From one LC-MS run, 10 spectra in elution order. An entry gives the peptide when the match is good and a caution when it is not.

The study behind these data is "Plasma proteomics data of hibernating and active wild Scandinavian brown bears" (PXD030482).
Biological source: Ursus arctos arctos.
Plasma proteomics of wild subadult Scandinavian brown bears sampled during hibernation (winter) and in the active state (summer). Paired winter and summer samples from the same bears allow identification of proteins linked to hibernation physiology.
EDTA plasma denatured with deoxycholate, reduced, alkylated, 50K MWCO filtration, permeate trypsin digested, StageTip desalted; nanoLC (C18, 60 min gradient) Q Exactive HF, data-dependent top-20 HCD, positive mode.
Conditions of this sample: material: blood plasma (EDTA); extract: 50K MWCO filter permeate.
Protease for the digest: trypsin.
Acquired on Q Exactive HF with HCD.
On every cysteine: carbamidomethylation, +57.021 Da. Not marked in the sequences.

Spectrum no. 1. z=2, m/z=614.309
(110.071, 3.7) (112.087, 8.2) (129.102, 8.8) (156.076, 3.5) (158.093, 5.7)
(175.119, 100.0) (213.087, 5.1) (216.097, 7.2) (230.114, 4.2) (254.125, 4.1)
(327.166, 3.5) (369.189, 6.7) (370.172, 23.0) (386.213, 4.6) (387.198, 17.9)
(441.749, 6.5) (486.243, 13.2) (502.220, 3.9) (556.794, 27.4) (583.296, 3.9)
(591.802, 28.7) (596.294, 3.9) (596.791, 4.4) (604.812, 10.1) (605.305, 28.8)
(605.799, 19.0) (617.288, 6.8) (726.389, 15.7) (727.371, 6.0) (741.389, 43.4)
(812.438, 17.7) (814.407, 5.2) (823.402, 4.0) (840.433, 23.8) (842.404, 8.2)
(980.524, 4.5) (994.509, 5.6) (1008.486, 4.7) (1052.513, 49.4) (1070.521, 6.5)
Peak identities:
y1 +R 175.119
y3 +PN 386.213
y7 726.389
y8^2 +R 441.749
y10^2 +TE 556.794
b8 842.404
y1-17 158.093
y3-17 369.189
y9-17 994.509
a8 814.407
precursor-18^2 605.305
precursor-17^2 605.799
int TER 387.198
imm R-17 112.087
Proposed peptide: DTERPSGVPNR
Probability correct: 0.75
Precursor neutral mass: 1226.603 Da

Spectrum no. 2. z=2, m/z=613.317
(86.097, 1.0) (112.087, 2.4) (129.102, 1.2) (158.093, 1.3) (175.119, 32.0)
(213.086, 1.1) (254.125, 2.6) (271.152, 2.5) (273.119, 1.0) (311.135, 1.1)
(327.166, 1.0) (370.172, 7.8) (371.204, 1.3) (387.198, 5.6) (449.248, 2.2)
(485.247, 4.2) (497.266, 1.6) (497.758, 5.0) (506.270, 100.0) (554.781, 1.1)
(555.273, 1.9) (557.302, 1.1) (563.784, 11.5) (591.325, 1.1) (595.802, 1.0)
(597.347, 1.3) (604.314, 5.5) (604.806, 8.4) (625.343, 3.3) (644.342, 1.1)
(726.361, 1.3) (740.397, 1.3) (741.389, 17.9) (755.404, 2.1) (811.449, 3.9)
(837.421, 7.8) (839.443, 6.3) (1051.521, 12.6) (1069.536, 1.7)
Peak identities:
y1 +R 175.119
y3 +PD 387.198
y5 +GI 557.302
y6 +S 644.342
y7 +P 741.389
y7^2 371.204
y8^2 +R 449.248
y9^2 +N 506.270
y10^2 +N[Deamidated] 563.784
b4 485.247
b7 +PSG 726.361
b8 +I 839.443
b10 +PD 1051.521
y1-17 158.093
y2-17 273.119
y3-17 370.172
y9-18^2 497.266
y9-17^2 497.758
y10-18^2 554.781
y10-17^2 555.273
b3-18 311.135
precursor-18^2 604.314
precursor-17^2 604.806
int PD 213.086
int NR 271.152
imm L/I 86.097
imm R-17 112.087
Proposed peptide: VN[Deamidated]NRPSGIPDR
Probability correct: 0.95
Formula: C50H84N18O18
Precursor neutral mass: 1224.619 Da

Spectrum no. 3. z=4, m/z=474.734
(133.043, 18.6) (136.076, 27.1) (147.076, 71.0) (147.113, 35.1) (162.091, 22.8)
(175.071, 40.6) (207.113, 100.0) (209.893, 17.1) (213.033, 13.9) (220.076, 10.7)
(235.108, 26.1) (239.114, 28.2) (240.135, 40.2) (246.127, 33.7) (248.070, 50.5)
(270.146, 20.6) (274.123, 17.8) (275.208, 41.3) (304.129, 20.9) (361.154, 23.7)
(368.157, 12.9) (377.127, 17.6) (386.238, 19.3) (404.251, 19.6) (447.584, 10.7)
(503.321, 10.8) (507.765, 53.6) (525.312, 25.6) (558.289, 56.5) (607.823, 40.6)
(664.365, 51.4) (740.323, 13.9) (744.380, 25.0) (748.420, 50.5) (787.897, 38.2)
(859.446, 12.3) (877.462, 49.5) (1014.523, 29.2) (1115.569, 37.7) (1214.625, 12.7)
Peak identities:
y1 +K 147.113
y2 +K 275.208
y3 +E 404.251
y4 +V 503.321
y7 +GST 748.420
y8 +E 877.462
y9 +H 1014.523
y9^2 507.765
y10 +T 1115.569
y10^2 558.289
y11^2 +V 607.823
y12^2 +L 664.365
y13^2 +C 744.380
y14^2 +S 787.897
b2 +SS 175.071
y3-18 386.238
y8-18 859.446
b3-18 304.129
a2 147.076
int SF-28 207.113
int SC-28 220.076
int SF 235.108
int TH 239.114
int CL-28 246.127
int SC 248.070
int CL 274.123
int SCL 361.154
int THE 368.157
imm C(cam) 133.043
Proposed peptide: SSFSCLVTHEGSTVEKK
Probability correct: 0.99
Formula: C80H130N22O29S
Precursor neutral mass: 1894.907 Da

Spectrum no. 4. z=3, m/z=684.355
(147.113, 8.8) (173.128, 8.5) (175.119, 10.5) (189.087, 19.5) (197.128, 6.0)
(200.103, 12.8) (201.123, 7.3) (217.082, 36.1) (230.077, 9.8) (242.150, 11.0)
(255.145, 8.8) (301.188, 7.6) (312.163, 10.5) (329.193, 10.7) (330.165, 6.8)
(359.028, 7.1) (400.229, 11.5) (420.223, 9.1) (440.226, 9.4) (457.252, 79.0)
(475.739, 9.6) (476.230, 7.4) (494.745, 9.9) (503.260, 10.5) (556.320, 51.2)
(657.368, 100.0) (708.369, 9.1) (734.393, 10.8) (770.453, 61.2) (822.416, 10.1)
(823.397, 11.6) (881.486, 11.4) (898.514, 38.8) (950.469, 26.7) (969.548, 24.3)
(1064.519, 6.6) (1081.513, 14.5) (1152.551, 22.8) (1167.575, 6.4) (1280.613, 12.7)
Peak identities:
y1 +R 175.119
y3 +GP 329.193
y4 +A 400.229
y5 +G 457.252
y6 +V 556.320
y7 +T 657.368
y8 +L 770.453
y9 +Q 898.514
y10 +A 969.548
b2 +SE 217.082
b3 +I 330.165
b6 +QLH 708.369
b7 +N 822.416
b8 +Q 950.469
b8^2 475.739
b9 +M 1081.513
b10 +A 1152.551
b11 +Q 1280.613
y2-17 255.145
y3-17 312.163
y5-17 440.226
y9-17 881.486
a2 189.087
int TV-28 173.128
int AQ 200.103
int TV 201.123
int IQ 242.150
Proposed peptide: SEIQLHNQMAQLTVGAGPR via the M+1 peak
Probability correct: 0.99
Formula: C86H144N28O28S
Precursor neutral mass: 2050.043 Da (M+1 peak)

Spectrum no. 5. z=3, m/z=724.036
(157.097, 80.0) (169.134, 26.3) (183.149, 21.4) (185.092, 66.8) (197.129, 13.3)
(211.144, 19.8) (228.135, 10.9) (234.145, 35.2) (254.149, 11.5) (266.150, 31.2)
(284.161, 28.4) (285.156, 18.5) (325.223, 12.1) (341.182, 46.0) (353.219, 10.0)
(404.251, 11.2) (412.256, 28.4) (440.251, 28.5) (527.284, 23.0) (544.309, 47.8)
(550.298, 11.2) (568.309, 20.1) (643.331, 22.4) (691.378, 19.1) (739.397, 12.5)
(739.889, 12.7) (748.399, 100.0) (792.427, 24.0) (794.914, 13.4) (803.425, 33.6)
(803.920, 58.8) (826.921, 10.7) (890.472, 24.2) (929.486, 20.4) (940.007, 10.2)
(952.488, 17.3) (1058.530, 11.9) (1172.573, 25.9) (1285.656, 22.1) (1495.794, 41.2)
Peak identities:
y2 +SK 234.145
y4 +GL 404.251
b2 +SP 185.092
b3 +V 284.161
b4 +G 341.182
b5 +V 440.251
b6 +Q 568.309
b3-18 266.150
b6-18 550.298
a2 157.097
a5 412.256
int PVG 254.149
int GVQ 285.156
int PVGV 353.219
Proposed peptide: SPVGVQP[Oxidation]ILNEHTFCAGLSK
Probability correct: 0.30
Runners-up: SPVGVQPILNEH[Oxidation]TFCAGLSK, probability 0.10
The site of the modification is ambiguous.
Precursor neutral mass: 2169.086 Da

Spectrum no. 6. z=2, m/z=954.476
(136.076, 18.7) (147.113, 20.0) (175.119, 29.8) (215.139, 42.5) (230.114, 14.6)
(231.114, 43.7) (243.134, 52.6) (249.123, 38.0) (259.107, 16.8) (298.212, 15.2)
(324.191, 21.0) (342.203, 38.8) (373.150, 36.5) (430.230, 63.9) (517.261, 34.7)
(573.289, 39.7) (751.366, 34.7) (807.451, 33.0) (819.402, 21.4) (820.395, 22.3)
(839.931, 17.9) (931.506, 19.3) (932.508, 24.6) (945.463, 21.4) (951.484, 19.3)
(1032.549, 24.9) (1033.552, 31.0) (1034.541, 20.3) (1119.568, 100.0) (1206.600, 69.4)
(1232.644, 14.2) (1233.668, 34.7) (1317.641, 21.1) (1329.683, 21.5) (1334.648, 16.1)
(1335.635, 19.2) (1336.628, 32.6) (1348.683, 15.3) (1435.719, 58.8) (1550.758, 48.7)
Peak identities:
y1 +K 147.113
y4 +PGE 430.230
y5 +S 517.261
y7 +SF 751.366
y9 +SL 951.484
y11 +PA 1119.568
y12 +S 1206.600
y13 +Q 1334.648
y14 +T 1435.719
b2 +EI 243.134
b3 +V 342.203
y13-17 1317.641
b3-18 324.191
a2 215.139
precursor-18^2 945.463
int TQ 230.114
int VM 231.114
Proposed peptide: EIVMTQSPASLSFSPGEK
Probability correct: 0.75
Precursor neutral mass: 1906.937 Da

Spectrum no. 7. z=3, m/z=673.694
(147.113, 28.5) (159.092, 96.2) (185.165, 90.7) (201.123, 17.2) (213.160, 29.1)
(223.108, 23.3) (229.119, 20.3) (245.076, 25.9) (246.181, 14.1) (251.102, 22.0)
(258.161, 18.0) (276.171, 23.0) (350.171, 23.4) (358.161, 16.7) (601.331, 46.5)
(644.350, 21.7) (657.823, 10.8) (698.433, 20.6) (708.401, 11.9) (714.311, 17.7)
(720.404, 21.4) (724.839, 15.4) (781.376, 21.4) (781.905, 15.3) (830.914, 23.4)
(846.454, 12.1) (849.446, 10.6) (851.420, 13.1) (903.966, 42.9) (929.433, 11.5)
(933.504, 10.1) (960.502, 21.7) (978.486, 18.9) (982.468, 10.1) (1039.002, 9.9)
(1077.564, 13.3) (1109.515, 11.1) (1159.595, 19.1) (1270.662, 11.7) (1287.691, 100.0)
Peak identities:
y1 +K 147.113
y2 +V 246.181
y7 849.446
y8 +E 978.486
y9 +V 1077.564
y11 +PL 1287.691
y11^2 644.350
y12^2 +K 708.401
y14^2 +EF 846.454
y15^2 +D 903.966
y16^2 +L 960.502
b2 +VL 213.160
b14^2 830.914
y11-17 1270.662
a2 185.165
int LD-28 201.123
int LD 229.119
int DE 245.076
int FK 276.171
int LDE 358.161
Proposed peptide: VLDEFKPLVEEPQNLVK and a sodium ion in place of a proton (+21.982 Da), position not fixed by the fragments
Probability correct: 0.90
Precursor neutral mass: 2018.060 Da

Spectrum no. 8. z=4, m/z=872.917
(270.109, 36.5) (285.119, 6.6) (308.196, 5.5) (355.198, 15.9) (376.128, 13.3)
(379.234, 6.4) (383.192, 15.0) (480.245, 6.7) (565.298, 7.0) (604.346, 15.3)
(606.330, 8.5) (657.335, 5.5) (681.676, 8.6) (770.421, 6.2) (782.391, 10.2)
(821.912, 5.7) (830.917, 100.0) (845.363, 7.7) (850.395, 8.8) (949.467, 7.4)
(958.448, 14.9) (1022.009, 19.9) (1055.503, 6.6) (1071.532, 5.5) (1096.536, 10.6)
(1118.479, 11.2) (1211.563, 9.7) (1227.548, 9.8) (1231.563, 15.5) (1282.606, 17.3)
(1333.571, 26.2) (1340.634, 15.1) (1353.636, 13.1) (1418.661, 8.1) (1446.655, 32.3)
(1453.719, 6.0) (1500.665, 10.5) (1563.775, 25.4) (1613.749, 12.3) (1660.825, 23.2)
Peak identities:
y12 1418.661
Proposed peptide: VPFDAATLHTSTAMAAQHSMDDDGTGQKQIWR via the M+2 peak
Probability correct: 0.45
Precursor neutral mass: 3487.639 Da (M+2 peak)

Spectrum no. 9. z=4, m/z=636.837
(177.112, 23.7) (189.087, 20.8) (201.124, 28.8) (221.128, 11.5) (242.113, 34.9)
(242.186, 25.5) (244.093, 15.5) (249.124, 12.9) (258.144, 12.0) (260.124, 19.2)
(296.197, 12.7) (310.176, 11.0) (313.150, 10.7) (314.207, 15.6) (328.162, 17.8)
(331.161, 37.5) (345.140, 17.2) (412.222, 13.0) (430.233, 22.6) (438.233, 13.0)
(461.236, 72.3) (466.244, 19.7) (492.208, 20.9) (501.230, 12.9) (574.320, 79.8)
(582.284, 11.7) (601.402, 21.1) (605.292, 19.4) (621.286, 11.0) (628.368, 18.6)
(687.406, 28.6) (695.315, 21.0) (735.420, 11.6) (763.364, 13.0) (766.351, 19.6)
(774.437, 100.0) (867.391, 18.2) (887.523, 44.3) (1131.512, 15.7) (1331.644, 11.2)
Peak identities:
y4 461.236
y5 +L 574.320
y6 +I 687.406
y7 +S 774.437
y8 +L 887.523
b2 +ST 189.087
b3 +A 260.124
b4 +A 331.161
b5 +V 430.233
b3-18 242.113
b4-18 313.150
b5-18 412.222
b8-18 763.364
int LS 201.124
int FT-28 221.128
int LK 242.186
int DQ 244.093
int FT 249.124
int AVS 258.144
int LLS-18 296.197
int LLS 314.207
int TDQ 345.140
int FTDQ 492.208
Proposed peptide: STAAVSTYTGIFTDQLLSILKGEQ via the M+1 peak
Probability correct: 0.90
Formula: C113H183N27O39
Precursor neutral mass: 2543.319 Da (M+1 peak)

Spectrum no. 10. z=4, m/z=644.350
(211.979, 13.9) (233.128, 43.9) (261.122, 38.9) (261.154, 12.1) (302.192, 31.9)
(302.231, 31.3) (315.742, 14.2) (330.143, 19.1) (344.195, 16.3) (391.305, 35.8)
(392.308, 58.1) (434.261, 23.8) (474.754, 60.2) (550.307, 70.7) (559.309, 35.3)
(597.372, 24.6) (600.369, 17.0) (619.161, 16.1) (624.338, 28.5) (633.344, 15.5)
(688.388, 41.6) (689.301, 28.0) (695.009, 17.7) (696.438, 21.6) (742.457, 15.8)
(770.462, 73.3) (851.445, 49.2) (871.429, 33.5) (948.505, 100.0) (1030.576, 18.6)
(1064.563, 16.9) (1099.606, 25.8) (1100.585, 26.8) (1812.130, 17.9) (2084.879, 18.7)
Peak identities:
y6 688.388
y7 +Y 851.445
y8 +P 948.505
y8^2 474.754
b7 770.462
b8^2 +P 434.261
b9 +Y 1030.576
b9^3 344.195
b10^2 +S 559.309
b10-18 1099.606
b10-18^2 550.307
int PY-28 233.128
int PY 261.122
Proposed peptide: LVHHLGLPYSFLTFPYVEEAIK via the M+1 peak
Probability correct: 0.90
Formula: C126H185N27O31
Precursor neutral mass: 2573.371 Da (M+1 peak)